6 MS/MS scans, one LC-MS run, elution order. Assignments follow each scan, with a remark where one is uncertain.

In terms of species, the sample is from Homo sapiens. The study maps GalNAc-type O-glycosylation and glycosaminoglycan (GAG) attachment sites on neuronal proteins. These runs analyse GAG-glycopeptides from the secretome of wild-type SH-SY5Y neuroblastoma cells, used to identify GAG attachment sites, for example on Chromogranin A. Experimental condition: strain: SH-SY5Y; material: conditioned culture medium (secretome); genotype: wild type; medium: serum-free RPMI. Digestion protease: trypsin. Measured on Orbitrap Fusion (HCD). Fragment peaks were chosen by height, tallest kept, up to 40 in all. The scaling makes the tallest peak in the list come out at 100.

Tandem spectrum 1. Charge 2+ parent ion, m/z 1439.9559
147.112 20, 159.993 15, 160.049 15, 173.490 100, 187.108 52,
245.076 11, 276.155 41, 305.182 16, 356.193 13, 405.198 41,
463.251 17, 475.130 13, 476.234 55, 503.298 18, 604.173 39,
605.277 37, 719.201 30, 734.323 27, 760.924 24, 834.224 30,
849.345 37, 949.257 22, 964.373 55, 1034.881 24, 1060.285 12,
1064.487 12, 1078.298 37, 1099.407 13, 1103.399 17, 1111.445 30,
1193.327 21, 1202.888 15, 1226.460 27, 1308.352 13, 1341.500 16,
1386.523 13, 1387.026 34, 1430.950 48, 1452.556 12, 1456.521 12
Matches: {"DDDEEDDDEDDDDDDFDDEEAEEK": "firm, 99%"}
Error: +3.8 ppm
Explained peaks: 147.112 -> y1, 245.076 -> DE internal, 276.155 -> y2, 405.198 -> y3, 475.130 -> b4, 476.234 -> y4, 604.173 -> b5, 605.277 -> y5, 719.201 -> b6, 734.323 -> y6, 834.224 -> b7, 849.345 -> y7, 949.257 -> b8, 964.373 -> y8, 1060.285 -> b9-H2O, 1078.298 -> b9, 1111.445 -> y9, 1193.327 -> b10, 1202.888 -> y20 2+, 1226.460 -> y10, 1308.352 -> b11, 1341.500 -> y11, 1430.950 -> p-H2O 2+, 1456.521 -> y12

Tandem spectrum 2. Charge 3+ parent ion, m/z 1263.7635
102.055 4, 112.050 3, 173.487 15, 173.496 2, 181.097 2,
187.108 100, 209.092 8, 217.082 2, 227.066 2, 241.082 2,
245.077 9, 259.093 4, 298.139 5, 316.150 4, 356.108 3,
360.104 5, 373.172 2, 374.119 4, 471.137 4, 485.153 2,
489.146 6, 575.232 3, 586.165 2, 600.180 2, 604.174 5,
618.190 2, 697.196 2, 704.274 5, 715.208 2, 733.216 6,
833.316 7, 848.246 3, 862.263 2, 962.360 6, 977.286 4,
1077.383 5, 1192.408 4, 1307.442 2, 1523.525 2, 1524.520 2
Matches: {"KEDSDEEEDDDSEEDEEDDEDEDEDEDEIEPA": "good, 90%"}
Error: +1.5 ppm
Explained peaks: 102.055 -> immonium E, 187.108 -> y2, 217.082 -> SE internal, 227.066 -> ED-H2O internal, 241.082 -> EE-H2O internal, 245.077 -> ED internal, 259.093 -> EE internal, 298.139 -> y3-H2O, 316.150 -> y3, 356.108 -> DEE-H2O internal, 360.104 -> EDD internal, 373.172 -> b3, 374.119 -> DEE internal, 489.146 -> EEDD internal, 575.232 -> b5, 704.274 -> b6, 833.316 -> b7, 962.360 -> b8, 1077.383 -> b9, 1192.408 -> b10, 1307.442 -> b11, 1523.525 -> b13, 1524.520 -> b13 isotope

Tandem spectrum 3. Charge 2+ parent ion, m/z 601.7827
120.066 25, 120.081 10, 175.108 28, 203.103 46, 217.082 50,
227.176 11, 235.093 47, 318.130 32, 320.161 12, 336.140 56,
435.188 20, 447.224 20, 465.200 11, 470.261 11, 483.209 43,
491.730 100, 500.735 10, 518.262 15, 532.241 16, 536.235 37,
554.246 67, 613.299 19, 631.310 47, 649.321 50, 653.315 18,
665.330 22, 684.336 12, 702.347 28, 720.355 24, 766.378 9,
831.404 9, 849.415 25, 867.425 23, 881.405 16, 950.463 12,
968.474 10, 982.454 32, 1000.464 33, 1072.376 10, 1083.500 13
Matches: {"TTPSYVAFTDT": "firm, 99%"}
Error: +0.5 ppm
Explained peaks: 120.066 -> y1, 120.081 -> immonium F, 175.108 -> a2, 203.103 -> b2, 217.082 -> y2-H2O, 235.093 -> y2, 318.130 -> y3-H2O, 320.161 -> AFT internal, 336.140 -> y3, 435.188 -> AFTD internal, 447.224 -> PSYV internal, 465.200 -> y4-H2O, 483.209 -> y4, 518.262 -> PSYVA internal, 532.241 -> b5-H2O, 536.235 -> y5-H2O, 554.246 -> y5, 631.310 -> b6-H2O, 649.321 -> b6, 653.315 -> y6, 665.330 -> PSYVAF internal, 702.347 -> b7-H2O, 720.355 -> b7, 849.415 -> b8-H2O, 867.425 -> b8, 950.463 -> b9-H2O, 968.474 -> b9, 982.454 -> y9-H2O, 1000.464 -> y9, 1083.500 -> b10

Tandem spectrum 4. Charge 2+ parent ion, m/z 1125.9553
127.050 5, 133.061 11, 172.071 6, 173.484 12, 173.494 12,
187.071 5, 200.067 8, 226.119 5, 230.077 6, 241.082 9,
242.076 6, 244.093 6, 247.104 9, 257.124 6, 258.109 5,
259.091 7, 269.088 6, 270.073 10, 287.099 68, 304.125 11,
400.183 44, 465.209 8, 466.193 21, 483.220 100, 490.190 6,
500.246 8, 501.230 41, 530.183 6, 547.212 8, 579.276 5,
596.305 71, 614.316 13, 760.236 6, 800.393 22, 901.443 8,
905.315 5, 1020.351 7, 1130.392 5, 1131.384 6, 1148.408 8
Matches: {"[+57.0215]-DNLTLWTSDQQDDDGGEGNN": "fair, 75%"}
Explained peaks: 133.061 -> y1, 172.071 -> GN internal, 187.071 -> GE internal, 230.077 -> y2-NH3, 244.093 -> DQ internal, 247.104 -> y2, 257.124 -> QQ internal, 269.088 -> b2-H2O, 270.073 -> b2-NH3, 287.099 -> b2, 304.125 -> y3, 400.183 -> b3, 483.220 -> b4-H2O, 490.190 -> y5, 501.230 -> b4, 530.183 -> y6-NH3, 547.212 -> y6, 596.305 -> b5-H2O, 614.316 -> b5, 760.236 -> y8-NH3, 800.393 -> b6, 901.443 -> b7, 1020.351 -> y10, 1130.392 -> y11-H2O, 1131.384 -> y11-NH3, 1148.408 -> y11

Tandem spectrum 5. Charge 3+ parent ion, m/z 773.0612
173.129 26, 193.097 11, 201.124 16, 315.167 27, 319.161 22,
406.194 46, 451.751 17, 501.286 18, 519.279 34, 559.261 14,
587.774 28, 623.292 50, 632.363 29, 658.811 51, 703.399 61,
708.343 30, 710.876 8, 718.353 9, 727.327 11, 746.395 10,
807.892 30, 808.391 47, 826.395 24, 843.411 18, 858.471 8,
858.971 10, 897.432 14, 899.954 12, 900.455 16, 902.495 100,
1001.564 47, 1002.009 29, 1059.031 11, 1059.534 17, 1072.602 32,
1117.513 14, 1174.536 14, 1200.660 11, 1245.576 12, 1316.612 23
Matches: unknown

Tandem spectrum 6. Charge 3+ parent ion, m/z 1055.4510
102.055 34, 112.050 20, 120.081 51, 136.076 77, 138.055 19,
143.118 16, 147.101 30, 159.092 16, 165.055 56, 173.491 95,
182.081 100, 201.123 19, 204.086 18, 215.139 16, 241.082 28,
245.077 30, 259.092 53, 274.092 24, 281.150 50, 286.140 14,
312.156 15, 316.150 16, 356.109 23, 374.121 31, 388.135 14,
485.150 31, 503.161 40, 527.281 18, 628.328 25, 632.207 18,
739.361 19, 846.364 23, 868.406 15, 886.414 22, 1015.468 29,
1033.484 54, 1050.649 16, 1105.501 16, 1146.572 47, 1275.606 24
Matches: {"GLLGDATEEFIESLDSTTDEEEDEEEVY": "good, 90%"}
Error: +1.9 ppm
Explained peaks: 102.055 -> immonium E, 120.081 -> immonium F, 136.076 -> immonium Y, 143.118 -> a2, 182.081 -> y1, 201.123 -> SL internal, 241.082 -> EE-H2O internal, 245.077 -> DE internal, 259.092 -> EE internal, 281.150 -> y2, 286.140 -> LGD internal, 316.150 -> SLD internal, 356.109 -> DEE-H2O internal, 374.121 -> DEE internal, 388.135 -> EEE internal, 503.161 -> DEEE internal, 527.281 -> b6, 628.328 -> b7, 739.361 -> b8-H2O, 868.406 -> b9-H2O, 886.414 -> b9, 1015.468 -> b10-H2O, 1033.484 -> b10, 1146.572 -> b11, 1275.606 -> b12